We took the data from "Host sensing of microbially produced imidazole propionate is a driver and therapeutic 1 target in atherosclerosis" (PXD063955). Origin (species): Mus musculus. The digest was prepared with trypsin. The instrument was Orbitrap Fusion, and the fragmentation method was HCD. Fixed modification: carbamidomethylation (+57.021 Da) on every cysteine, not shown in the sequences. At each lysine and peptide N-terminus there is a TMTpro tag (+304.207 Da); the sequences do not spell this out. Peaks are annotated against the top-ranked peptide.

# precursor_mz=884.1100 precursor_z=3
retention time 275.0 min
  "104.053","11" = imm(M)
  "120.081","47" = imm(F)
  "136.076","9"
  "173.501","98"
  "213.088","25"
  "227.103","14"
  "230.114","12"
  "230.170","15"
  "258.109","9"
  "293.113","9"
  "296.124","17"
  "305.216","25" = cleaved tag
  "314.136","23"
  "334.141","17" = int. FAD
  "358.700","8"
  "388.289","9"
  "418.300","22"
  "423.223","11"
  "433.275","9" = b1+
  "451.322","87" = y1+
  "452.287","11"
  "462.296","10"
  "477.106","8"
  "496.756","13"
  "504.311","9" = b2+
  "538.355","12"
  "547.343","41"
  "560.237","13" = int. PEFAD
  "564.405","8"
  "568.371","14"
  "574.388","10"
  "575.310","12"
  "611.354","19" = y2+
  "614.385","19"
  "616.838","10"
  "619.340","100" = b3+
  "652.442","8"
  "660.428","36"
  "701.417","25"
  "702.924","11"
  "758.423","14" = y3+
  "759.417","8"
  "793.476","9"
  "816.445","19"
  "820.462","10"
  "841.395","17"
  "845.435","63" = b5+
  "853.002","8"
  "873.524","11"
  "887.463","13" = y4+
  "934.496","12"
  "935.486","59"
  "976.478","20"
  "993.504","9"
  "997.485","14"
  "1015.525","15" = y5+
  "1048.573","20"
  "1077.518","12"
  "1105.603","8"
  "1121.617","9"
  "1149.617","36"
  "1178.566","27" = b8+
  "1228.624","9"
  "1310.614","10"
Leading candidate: QADPEFADMINVQEFCK
Confidence: confident, 99%
Modifications: only the fixed ones | Molecular formula: C104[13C]14H182N24[15N]4O36S2 | Precursor error: +0.7 ppm | Cleavages seen: 10 of 16 | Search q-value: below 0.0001 | Protein: Kinesin-like protein KIF23 (Kif23, E9Q5G3) | Protein positions: 190-206 | Protein's organism: Mus musculus | Neutral mass: 2649.308 Da | Order not fixed by the main ion series: P4-E5, F6-D8, M9-V12